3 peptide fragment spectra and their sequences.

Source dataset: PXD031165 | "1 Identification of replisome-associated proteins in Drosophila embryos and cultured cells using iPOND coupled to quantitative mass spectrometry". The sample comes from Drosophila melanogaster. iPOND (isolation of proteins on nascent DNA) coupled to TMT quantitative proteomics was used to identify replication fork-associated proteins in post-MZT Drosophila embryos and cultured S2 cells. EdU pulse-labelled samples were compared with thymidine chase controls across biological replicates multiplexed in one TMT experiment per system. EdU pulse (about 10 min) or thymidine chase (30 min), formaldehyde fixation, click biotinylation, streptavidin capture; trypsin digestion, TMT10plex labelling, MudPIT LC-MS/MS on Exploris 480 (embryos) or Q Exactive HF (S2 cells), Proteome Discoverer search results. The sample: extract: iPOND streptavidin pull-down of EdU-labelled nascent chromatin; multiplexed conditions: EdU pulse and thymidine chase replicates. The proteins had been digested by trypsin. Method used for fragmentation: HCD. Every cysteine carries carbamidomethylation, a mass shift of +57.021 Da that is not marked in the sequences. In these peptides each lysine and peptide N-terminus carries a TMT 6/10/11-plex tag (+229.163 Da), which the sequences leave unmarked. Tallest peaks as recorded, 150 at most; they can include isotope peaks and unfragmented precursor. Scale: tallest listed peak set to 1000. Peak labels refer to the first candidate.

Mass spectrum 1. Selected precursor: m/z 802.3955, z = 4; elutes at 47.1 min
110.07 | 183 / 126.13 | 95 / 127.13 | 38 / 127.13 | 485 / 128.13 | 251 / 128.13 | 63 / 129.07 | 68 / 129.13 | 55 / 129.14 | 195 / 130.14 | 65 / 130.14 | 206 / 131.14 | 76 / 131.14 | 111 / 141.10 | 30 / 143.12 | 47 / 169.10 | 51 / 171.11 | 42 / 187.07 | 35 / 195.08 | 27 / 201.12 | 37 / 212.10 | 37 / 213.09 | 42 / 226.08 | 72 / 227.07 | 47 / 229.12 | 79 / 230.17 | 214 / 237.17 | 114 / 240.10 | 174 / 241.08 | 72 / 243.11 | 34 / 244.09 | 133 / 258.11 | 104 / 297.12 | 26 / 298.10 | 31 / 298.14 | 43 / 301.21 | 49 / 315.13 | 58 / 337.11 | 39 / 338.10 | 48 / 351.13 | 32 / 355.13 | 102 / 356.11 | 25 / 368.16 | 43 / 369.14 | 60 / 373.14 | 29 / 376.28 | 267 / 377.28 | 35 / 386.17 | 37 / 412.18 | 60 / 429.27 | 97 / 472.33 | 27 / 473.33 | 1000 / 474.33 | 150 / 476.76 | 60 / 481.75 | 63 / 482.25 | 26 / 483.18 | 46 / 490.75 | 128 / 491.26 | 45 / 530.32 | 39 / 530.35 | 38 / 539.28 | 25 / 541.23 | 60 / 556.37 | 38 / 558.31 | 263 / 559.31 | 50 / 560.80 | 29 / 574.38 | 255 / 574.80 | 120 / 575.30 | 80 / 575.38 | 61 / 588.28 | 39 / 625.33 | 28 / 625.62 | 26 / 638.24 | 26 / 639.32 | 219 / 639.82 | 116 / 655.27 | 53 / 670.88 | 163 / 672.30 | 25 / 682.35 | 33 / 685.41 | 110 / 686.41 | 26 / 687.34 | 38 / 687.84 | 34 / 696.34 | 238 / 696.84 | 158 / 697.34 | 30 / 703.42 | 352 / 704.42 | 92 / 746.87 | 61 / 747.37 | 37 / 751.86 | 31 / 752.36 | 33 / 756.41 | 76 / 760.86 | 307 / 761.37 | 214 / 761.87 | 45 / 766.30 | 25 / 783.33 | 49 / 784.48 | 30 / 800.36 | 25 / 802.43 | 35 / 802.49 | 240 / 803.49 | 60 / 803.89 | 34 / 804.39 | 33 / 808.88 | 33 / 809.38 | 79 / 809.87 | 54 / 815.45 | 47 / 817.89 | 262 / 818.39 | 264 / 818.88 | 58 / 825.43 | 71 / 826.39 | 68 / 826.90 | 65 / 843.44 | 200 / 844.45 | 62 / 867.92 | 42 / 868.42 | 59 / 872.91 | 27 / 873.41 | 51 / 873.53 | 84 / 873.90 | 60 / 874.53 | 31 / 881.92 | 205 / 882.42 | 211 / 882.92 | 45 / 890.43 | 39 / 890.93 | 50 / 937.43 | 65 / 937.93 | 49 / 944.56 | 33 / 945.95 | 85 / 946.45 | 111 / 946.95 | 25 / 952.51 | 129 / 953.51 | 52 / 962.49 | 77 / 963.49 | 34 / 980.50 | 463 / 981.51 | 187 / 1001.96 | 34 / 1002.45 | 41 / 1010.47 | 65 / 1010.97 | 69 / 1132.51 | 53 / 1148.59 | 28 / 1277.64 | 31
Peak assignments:
m/z 110.07: Imm-H
m/z 126.13: tag reporter
m/z 127.13: tag reporter
m/z 127.13: tag reporter
m/z 128.13: tag reporter
m/z 128.13: tag reporter
m/z 129.13: tag reporter
m/z 129.14: tag reporter
m/z 130.14: tag reporter
m/z 130.14: tag reporter
m/z 131.14: tag reporter
m/z 131.14: tag reporter
m/z 141.10: PA-CO internal
m/z 143.12: AV-CO internal
m/z 169.10: PA internal
m/z 171.11: AV internal
m/z 187.07: DA internal
m/z 201.12: VE-CO internal
m/z 226.08: EN-H2O internal
m/z 229.12: VE internal
m/z 230.17: cleaved tag
m/z 237.17: y2 2+
m/z 240.10: QE-H2O internal
m/z 243.11: NQ internal
m/z 244.09: EN internal
m/z 258.11: QE internal
m/z 297.12: AEN-H2O internal
m/z 298.14: PAE internal
m/z 301.21: b1
m/z 315.13: AEN internal
m/z 355.13: ENE-H2O internal
m/z 368.16: QQE-H2O internal
m/z 373.14: ENE internal
m/z 376.28: y1
m/z 377.28: y1 iso1
m/z 386.17: QQE internal
m/z 412.18: PAEN internal
m/z 429.27: b2
m/z 473.33: y2
m/z 474.33: y2 iso1
m/z 481.75: b7-H2O 2+
m/z 482.25: b7-H2O 2+ iso1
m/z 490.75: b7 2+
m/z 491.26: b7 2+ iso1
m/z 530.32: a3
m/z 539.28: b8 2+
m/z 541.23: PAENE internal
m/z 556.37: y3-H2O
m/z 558.31: b3
m/z 559.31: b3 iso1
m/z 574.38: y3
m/z 574.80: b9 2+
m/z 575.30: b9 2+ iso1
m/z 575.38: y3 iso1
m/z 639.32: b10 2+
m/z 639.82: b10 2+ iso1
m/z 655.27: PAENEN internal
m/z 685.41: y4-H2O
m/z 686.41: y4-H2O iso1
m/z 687.34: b11-H2O 2+
m/z 687.84: b11-H2O 2+ iso1
m/z 696.34: b11 2+
m/z 696.84: b11 2+ iso1
m/z 697.34: b11 2+ iso2
m/z 703.42: y4
m/z 704.42: y4 iso1
m/z 751.86: b12-H2O 2+
m/z 752.36: b12-NH3 2+
m/z 756.41: b5
m/z 760.86: b12 2+
m/z 761.37: b12 2+ iso1
m/z 761.87: b12 2+ iso2
m/z 784.48: y5-H2O
m/z 808.88: b13-H2O 2+
m/z 809.38: b13-NH3 2+
m/z 809.87: b13-NH3 2+ iso1
m/z 815.45: a6
m/z 817.89: b13 2+
m/z 818.39: b13 2+ iso1
m/z 818.88: b13 2+ iso2
m/z 825.43: b6-H2O
m/z 843.44: b6
m/z 844.45: b6 iso1
m/z 872.91: b14-H2O 2+
m/z 873.41: b14-NH3 2+
m/z 873.53: y6
m/z 873.90: b14-NH3 2+ iso1
m/z 874.53: y6 iso1
m/z 881.92: b14 2+
m/z 882.42: b14 2+ iso1
m/z 882.92: b14 2+ iso2
m/z 937.43: b15-NH3 2+
m/z 937.93: b15-NH3 2+ iso1
m/z 944.56: y7
m/z 945.95: b15 2+
m/z 946.45: b15 2+ iso1
m/z 946.95: b15 2+ iso2
m/z 952.51: a7
m/z 953.51: a7 iso1
m/z 962.49: b7-H2O
m/z 963.49: b7-H2O iso1
m/z 980.50: b7
m/z 981.51: b7 iso1
m/z 1001.96: b16-NH3 2+
m/z 1002.45: b16-NH3 2+ iso1
m/z 1010.47: b16 2+
m/z 1010.97: b16 2+ iso1
m/z 1148.59: b9
m/z 1277.64: b10
Proposed sequence: AQEPTSHPAENENQQEQDAAVETPK 99%
Calculated monoisotopic mass: 3205.5529 Da; Mass error: -0.0 ppm; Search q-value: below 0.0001; Protein: Glucosidase II subunit alpha (GCS2alpha, Q7KMM4)

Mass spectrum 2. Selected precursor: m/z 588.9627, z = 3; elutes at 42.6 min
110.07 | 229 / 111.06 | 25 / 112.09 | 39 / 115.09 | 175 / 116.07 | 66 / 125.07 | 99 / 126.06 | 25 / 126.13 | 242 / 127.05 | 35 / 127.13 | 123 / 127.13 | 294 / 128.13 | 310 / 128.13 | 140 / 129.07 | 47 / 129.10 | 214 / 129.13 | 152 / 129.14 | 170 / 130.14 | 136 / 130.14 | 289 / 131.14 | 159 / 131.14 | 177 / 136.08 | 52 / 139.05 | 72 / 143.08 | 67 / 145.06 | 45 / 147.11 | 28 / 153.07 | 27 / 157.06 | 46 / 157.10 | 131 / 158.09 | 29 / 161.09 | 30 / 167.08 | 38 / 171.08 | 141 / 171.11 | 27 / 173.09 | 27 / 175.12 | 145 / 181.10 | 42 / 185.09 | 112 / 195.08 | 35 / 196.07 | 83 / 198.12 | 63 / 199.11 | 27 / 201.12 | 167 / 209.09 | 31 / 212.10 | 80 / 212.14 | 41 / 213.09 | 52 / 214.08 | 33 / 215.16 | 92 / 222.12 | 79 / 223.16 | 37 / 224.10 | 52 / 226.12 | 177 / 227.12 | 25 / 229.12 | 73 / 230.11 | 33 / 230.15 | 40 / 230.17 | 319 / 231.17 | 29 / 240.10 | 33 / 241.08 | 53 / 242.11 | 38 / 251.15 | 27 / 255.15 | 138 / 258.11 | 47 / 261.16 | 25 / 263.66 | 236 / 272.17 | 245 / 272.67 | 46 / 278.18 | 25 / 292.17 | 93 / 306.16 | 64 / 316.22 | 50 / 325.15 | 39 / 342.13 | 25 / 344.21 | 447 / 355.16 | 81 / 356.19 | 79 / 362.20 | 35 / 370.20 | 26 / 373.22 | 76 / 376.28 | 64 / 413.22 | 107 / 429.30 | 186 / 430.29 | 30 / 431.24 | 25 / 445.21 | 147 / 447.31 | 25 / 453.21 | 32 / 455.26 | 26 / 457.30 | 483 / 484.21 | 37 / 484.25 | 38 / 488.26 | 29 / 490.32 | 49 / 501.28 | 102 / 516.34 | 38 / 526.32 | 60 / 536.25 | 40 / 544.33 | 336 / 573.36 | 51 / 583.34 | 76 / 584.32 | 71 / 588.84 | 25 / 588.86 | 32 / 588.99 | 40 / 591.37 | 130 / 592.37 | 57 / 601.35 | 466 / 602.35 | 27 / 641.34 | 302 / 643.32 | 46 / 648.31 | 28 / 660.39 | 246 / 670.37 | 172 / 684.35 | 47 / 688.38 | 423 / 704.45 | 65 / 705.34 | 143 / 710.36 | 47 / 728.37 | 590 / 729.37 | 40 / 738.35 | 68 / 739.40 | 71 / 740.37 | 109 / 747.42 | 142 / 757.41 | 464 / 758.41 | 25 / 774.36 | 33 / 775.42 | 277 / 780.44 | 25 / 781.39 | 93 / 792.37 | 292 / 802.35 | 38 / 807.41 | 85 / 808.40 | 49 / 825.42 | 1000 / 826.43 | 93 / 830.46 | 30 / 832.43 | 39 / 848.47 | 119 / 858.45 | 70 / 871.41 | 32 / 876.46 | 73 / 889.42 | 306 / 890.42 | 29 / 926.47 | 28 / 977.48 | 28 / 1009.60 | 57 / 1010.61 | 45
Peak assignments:
m/z 112.09: Imm-R-NH3
m/z 126.13: tag reporter
m/z 127.05: SG-H2O internal
m/z 127.13: tag reporter
m/z 127.13: tag reporter
m/z 128.13: tag reporter
m/z 128.13: tag reporter
m/z 129.13: tag reporter
m/z 129.14: tag reporter
m/z 130.14: tag reporter
m/z 130.14: tag reporter
m/z 131.14: tag reporter
m/z 131.14: tag reporter
m/z 145.06: SG internal
m/z 157.10: PS-CO internal
m/z 158.09: y1-NH3
m/z 167.08: PS-H2O internal
m/z 171.11: TP-CO internal
m/z 175.12: y1
m/z 181.10: TP-H2O internal
m/z 185.09: PS internal
m/z 199.11: TP internal
m/z 201.12: IS internal
m/z 212.10: QT-H2O internal
m/z 224.10: PSG-H2O internal
m/z 230.11: QT internal
m/z 230.17: cleaved tag
m/z 231.17: cleaved tag iso1
m/z 242.11: PSG internal
m/z 255.15: y2-NH3
m/z 272.17: y2
m/z 316.22: a1
m/z 344.21: b1
m/z 356.19: y3-NH3
m/z 373.22: y3
m/z 413.22: y8-CH4SO 2+
m/z 429.30: a2
m/z 445.21: y8 2+
m/z 457.30: b2
m/z 484.25: y4-NH3
m/z 501.28: y4
m/z 516.34: a3
m/z 526.32: b3-H2O
m/z 544.33: b3
m/z 573.36: a4
m/z 583.34: b4-H2O
m/z 584.32: y5-CH4SO
m/z 601.35: b4
m/z 602.35: b4 iso1
m/z 641.34: y6-CH4SO
m/z 648.31: y5
m/z 660.39: a5
m/z 670.37: b5-H2O
m/z 688.38: b5
m/z 705.34: y6
m/z 728.37: y7-CH4SO
m/z 747.42: a6
m/z 757.41: b6-H2O
m/z 758.41: b6-H2O iso1
m/z 774.36: y7-H2O
m/z 775.42: b6
m/z 792.37: y7
m/z 825.42: y8-CH4SO
m/z 826.43: y8-CH4SO iso1
m/z 848.47: a7
m/z 858.45: b7-H2O
m/z 871.41: y8-H2O
m/z 876.46: b7
m/z 889.42: y8
m/z 890.42: y8 iso1
m/z 926.47: y9-CH4SO
Proposed sequence: NISGSSTPSGM[+15.9949]QTPR 99%
Calculated monoisotopic mass: 1763.8675 Da; Mass error: -0.7 ppm; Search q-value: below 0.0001; Protein: Short stop, isoform H (shot, A1Z9J3)

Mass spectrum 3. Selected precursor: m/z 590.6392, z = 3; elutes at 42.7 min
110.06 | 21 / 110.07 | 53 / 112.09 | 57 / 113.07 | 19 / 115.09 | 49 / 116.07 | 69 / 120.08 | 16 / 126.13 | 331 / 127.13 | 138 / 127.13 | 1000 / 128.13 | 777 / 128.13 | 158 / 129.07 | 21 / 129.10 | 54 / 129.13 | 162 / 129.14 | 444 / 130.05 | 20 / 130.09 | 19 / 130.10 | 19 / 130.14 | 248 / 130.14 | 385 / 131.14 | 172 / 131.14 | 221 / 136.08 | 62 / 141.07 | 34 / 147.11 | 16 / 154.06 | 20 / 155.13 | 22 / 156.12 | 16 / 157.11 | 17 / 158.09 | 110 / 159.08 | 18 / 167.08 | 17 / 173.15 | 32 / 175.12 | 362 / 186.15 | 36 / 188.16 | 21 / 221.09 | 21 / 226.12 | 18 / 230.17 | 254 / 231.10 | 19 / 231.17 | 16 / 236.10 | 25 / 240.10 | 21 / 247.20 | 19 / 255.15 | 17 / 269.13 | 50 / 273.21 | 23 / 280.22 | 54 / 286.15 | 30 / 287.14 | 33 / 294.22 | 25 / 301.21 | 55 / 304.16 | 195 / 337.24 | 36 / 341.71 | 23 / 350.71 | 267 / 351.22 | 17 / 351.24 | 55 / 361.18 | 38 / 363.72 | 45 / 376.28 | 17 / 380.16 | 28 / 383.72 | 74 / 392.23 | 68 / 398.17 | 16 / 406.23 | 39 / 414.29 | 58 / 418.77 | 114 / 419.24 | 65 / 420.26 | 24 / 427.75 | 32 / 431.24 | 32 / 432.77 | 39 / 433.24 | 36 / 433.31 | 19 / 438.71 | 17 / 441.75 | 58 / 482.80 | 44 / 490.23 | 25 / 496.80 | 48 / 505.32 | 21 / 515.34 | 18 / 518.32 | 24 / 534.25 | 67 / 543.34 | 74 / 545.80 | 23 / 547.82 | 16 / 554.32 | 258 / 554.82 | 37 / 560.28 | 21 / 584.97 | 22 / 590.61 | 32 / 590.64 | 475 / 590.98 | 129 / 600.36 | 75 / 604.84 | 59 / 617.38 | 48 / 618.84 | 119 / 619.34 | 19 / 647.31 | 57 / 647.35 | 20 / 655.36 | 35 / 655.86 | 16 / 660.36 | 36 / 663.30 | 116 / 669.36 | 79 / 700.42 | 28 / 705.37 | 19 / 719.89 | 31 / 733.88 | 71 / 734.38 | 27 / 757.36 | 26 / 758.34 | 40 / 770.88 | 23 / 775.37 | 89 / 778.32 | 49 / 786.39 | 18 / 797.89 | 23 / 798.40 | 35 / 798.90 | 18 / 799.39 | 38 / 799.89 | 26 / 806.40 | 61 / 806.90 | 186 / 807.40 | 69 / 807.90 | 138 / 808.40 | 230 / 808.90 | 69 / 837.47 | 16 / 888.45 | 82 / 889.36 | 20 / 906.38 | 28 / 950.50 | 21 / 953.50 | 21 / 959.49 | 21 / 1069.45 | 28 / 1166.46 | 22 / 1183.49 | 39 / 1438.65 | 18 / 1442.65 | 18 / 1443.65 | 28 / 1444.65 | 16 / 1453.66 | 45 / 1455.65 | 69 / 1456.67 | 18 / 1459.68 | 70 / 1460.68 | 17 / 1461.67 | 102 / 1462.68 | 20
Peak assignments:
m/z 112.09: Imm-R-NH3
m/z 126.13: tag reporter
m/z 127.13: tag reporter
m/z 127.13: tag reporter
m/z 128.13: tag reporter
m/z 128.13: tag reporter
m/z 129.13: tag reporter
m/z 129.14: tag reporter
m/z 130.14: tag reporter
m/z 130.14: tag reporter
m/z 131.14: tag reporter
m/z 131.14: tag reporter
m/z 136.08: Imm-Y
m/z 157.11: y1-H2O
m/z 158.09: y1-NH3
m/z 175.12: y1
m/z 230.17: cleaved tag
m/z 231.17: cleaved tag iso1
m/z 286.15: y2-H2O
m/z 287.14: y2-NH3
m/z 294.22: b1 2+
m/z 304.16: y2
m/z 351.24: b2 2+
m/z 432.77: b3 2+
m/z 496.80: b4 2+
m/z 534.25: y4
m/z 545.80: b5-NH3 2+
m/z 554.32: b5 2+
m/z 554.82: b5 2+ iso1
m/z 584.97: precursor-NH3 3+
m/z 590.64: precursor 3+
m/z 590.98: precursor 3+ iso1
m/z 618.84: b6 2+
m/z 619.34: b6 2+ iso1
m/z 660.36: b7-H2O 2+
m/z 663.30: y5
m/z 669.36: b7 2+
m/z 733.88: b8 2+
m/z 734.38: b8 2+ iso1
m/z 778.32: y6
m/z 798.40: b9 2+
m/z 798.90: b9 2+ iso1
m/z 889.36: y7-NH3
m/z 906.38: y7
m/z 1069.45: y8
m/z 1166.46: y9-NH3
m/z 1183.49: y9
Proposed sequence: KNYQDETEER 99%
Calculated monoisotopic mass: 1768.8997 Da; Mass error: -2.2 ppm; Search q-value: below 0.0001